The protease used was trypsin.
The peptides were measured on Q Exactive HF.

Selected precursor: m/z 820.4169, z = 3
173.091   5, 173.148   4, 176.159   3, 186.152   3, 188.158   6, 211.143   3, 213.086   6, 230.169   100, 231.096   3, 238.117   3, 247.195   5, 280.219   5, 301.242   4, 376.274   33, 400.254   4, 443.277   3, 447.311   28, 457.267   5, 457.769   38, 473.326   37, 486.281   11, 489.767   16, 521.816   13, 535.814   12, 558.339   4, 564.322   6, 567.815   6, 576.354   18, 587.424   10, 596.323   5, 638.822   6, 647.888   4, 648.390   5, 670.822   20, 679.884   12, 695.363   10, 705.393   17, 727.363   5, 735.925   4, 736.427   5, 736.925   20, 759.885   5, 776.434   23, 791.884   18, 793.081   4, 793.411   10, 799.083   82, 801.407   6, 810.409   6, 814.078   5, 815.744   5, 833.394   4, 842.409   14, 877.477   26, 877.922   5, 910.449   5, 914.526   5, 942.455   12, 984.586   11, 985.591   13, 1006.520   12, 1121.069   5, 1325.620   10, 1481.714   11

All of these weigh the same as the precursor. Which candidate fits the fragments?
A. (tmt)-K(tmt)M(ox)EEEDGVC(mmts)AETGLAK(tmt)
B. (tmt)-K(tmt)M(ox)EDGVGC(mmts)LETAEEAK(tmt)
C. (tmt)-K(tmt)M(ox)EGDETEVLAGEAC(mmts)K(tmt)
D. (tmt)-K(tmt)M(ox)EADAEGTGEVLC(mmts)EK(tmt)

Option B, (tmt)-K(tmt)M(ox)EDGVGC(mmts)LETAEEAK(tmt). The b and y ions that match come to 3 for A, 19 for B, 2 for C and 2 for D.

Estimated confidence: near certain, 99%
Matched peaks:
| m/z | ion |
|---|---|
| 230.169 | tag ion |
| 376.274 | y1 |
| 447.311 | y2 |
| 489.767 | b4^2 |
| 558.339 | y3-H2O |
| 567.815 | b6^2 |
| 576.354 | y3 |
| 587.424 | b1 |
| 596.323 | b7^2 |
| 670.822 | b8^2 |
| 705.393 | y4 |
| 727.363 | b9^2 |
| 776.434 | y5 |
| 791.884 | b10^2 |
| 799.083 | parent-CH4SO^3 |
| 833.394 | b11-H2O^2 |
| 842.409 | b11^2 |
| 877.477 | y6 |
| 877.922 | b12^2 |
| 914.526 | b4-CH4SO |
| 942.455 | b13^2 |
| 1006.520 | y7 |
| 1325.620 | y10 |
| 1481.714 | y12 |